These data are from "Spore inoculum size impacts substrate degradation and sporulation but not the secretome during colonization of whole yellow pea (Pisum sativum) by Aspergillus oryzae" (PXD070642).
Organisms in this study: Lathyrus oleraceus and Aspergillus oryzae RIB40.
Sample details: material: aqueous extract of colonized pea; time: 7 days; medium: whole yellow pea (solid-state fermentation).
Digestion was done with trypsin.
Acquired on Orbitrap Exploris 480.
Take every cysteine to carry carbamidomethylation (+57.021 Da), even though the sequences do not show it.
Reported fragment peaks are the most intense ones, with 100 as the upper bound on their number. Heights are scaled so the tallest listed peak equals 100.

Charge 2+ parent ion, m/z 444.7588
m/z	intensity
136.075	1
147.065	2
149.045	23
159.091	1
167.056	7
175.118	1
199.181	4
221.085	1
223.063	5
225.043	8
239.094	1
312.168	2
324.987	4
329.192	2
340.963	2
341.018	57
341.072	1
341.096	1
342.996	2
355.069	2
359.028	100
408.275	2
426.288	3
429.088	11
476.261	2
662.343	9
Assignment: IIWFPGR
Estimated probability: 90%
Lower-ranked matches: none found
Mods: none | Elemental formula: C45H65N11O8 | Monoisotopic mass: 887.5018 Da | Taxon: Aspergillus oryzae | Order taken from the database: P5-G6
Fragment ions: 662.343 y5, 199.181 a2, 329.192 y3, 476.261 y4, 312.168 y3-17, 159.091 immonium W, 175.118 y1